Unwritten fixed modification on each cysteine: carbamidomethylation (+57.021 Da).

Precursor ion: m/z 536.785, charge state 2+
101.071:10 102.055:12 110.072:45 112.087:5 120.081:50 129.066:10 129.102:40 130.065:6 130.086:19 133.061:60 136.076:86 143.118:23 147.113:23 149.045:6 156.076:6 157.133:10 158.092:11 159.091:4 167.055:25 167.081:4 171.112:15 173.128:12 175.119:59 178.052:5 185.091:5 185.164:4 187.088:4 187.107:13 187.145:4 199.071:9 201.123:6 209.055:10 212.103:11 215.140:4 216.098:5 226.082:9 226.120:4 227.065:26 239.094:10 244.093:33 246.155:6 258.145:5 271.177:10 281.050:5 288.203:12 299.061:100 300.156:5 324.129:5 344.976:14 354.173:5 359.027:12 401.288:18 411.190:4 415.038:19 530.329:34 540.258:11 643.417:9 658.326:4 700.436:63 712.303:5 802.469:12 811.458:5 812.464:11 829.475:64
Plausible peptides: {"DQEGLEIIR": "near certain"}
Monoisotopic mass: 1071.5560 Da
Interpreted peaks: immonium Q (101.071); immonium E (102.055); immonium R-NH3 (112.087); y1-NH3 (158.092); y1 (175.119); a2 (216.098); b2-H2O (226.082); b2-NH3 (227.065); b2 (244.093); y2-NH3 (271.177); y2 (288.203); int(EGL) (300.156); y3 (401.288); y4 (530.329); y5 (643.417); y6 (700.436); y7 (829.475)

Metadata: For digestion, trypsin was used. Spectra from Q Exactive HF, fragmentation method HCD.